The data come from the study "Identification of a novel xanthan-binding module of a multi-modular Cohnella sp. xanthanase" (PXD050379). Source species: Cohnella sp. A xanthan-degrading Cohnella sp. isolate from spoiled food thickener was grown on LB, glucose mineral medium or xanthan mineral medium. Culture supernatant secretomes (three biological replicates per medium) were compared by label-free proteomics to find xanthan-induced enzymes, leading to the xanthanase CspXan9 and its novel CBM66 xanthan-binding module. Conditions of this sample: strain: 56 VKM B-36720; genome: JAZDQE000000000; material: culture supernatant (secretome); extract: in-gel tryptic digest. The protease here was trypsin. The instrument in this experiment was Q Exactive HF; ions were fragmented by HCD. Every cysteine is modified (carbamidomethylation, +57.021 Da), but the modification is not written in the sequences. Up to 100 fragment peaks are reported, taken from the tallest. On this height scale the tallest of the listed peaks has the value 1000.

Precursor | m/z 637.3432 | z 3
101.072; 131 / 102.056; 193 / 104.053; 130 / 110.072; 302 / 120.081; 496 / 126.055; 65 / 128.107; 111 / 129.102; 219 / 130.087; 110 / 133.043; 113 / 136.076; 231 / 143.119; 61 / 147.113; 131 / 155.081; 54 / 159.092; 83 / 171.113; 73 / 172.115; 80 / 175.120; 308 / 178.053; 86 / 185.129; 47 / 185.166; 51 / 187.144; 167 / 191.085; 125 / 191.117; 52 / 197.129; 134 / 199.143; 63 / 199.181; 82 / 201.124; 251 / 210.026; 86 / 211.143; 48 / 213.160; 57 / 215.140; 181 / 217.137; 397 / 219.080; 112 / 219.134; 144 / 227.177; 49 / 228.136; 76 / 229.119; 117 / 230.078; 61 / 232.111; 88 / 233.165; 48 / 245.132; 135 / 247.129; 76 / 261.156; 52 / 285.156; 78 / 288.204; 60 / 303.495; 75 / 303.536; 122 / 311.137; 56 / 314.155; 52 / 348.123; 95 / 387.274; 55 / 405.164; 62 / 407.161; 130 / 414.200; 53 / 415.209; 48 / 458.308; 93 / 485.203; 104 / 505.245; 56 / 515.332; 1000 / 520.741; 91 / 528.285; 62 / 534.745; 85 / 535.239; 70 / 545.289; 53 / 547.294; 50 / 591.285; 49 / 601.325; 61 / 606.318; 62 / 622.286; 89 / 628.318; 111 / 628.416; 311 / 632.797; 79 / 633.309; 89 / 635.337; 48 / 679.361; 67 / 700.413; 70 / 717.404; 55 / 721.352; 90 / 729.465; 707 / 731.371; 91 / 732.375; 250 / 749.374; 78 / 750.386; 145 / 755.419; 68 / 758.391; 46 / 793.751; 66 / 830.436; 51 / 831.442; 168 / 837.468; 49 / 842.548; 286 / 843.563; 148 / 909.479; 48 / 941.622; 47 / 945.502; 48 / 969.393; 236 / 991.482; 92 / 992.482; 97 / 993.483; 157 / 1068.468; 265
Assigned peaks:
| m/z | ion |
|---|---|
| 175.120 | y(1) +R |
| 288.204 | y(2) +I |
| 387.274 | y(3) +V |
| 458.308 | y(4) +A |
| 515.332 | y(5) +G |
| 628.416 | y(6) +L |
| 729.465 | y(7) +T |
| 842.548 | y(8) +I |
| 941.622 | y(9) +V |
| 219.080 | b(2) +M[Oxidation]A |
| 348.123 | b(3) +E |
| 969.393 | b(9) |
| 485.203 | b(9)^2+ |
| 1068.468 | b(10) +V |
| 534.745 | b(10)^2+ |
| 591.285 | b(11)^2+ +I |
| 837.468 | y(16)-H2O^2+ |
| 155.081 | b(2)-CH4SO |
| 632.797 | b(12)-H2O^2+ |
| 191.085 | a(2) |
| 228.136 | int. GAV |
| 102.056 | immonium E |
| 104.053 | immonium M |
| 136.076 | immonium Y |
Possible peptides: {"M[Oxidation]AESGKYDAVITLGAVIR": "99%"}
Calculated mass: 1908.9979 Da; Precursor mass error: +5.2 ppm; Matched intensity: 38%; Cleavages seen: 11 of 17; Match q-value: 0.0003; Protein: 6,7-dimethyl-8-ribityllumazine synthase (ribE, A0ABT6THV8); Location: 67-84; Order not fixed by the main ion series: M1-A2, S4-A9